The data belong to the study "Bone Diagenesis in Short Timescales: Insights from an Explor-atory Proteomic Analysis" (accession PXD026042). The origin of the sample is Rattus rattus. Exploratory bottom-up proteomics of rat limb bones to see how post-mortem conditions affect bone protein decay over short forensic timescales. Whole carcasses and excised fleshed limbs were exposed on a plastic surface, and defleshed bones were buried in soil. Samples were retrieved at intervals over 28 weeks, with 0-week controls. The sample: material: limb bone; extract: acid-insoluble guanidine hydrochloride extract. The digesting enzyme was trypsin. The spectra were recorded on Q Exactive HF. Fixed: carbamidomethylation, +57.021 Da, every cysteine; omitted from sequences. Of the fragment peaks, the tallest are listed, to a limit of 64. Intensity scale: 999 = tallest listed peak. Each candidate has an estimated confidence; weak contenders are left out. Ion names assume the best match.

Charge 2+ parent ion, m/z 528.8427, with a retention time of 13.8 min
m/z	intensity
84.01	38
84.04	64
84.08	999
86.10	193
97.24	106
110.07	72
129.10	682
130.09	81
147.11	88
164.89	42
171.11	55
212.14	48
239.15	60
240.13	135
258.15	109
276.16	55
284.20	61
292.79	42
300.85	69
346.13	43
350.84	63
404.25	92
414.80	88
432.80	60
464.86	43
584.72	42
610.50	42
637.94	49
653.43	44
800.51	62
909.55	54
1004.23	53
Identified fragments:
84.04 → Imm-E-H2O
84.08 → Imm-K-NH3
86.10 → Imm-L/I
129.10 → y1-H2O
130.09 → y1-NH3
147.11 → y1
239.15 → b2-H2O
240.13 → b2-NH3
258.15 → y2-H2O
276.16 → y2
284.20 → AVL internal
404.25 → y3
653.43 → b6
Proposed peptide: KQAVLLKEK (prob. 90%)
PTMs: none
Chemical formula: C48H89N13O13
Theoretical neutral mass: 1055.6703 Da
Matched intensity: 71%
From protein: Complement component C9 (C9, Q62930)